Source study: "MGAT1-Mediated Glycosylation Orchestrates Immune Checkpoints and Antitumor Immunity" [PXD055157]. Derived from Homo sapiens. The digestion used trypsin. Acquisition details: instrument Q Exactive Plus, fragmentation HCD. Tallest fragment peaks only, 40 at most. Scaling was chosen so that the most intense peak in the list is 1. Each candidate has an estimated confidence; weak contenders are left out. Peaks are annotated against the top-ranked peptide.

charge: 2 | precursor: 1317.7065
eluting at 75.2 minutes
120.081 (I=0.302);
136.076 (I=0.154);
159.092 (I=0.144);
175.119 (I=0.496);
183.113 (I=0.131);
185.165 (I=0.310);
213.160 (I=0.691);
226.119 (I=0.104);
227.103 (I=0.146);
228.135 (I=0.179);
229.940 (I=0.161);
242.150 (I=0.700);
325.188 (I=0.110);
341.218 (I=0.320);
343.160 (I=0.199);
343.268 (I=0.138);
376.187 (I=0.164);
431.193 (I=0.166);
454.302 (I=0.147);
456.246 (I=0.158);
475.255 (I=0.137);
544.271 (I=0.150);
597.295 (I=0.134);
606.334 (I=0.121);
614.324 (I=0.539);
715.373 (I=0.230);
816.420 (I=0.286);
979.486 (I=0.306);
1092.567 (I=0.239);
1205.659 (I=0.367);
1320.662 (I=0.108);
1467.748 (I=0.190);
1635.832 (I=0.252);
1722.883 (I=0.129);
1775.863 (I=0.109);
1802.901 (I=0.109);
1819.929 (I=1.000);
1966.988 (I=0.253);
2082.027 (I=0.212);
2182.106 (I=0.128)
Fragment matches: 175.119 is y1+, 614.324 is y5+, 715.373 is y6+, 816.420 is y7+, 979.486 is y8+, 1092.567 is y9+, 1205.659 is y10+, 1467.748 is y12+, 1635.832 is y14+, 1722.883 is y15+, 1819.929 is y16+, 1966.988 is y17+, 2082.027 is y18+, 213.160 is b2+, 454.302 is b4+, 597.295 is y5-NH3+, 1802.901 is y16-NH3+, 185.165 is a2+, 226.119 is PQ internal, 228.135 is QV internal, 242.150 is LQ internal, 325.188 is PQV internal, 341.218 is VLQ internal, 343.160 is QVD internal, 376.187 is FDI internal, 431.193 is PAFD internal, 456.246 is LQVD internal, 120.081 is imm(F), 136.076 is imm(Y)
Rank 1: IVLQVDFPSPAFDIIYTTPQVDR (high)
Modifications: none
Mass error: +9.2 ppm
Intensity explained: 85%
Bonds covered: 15 of 22
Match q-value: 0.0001
Protein: Phosphatidylinositol 4-phosphate 3-kinase C2 domain-containing subunit alpha (PIK3C2A, O00443)
Organism: Homo sapiens
Measured neutral mass: 2633.398 Da
Residues whose order the peaks leave open: I1-V2, L3-Q4, P10-A11, F12-D13, P19-D22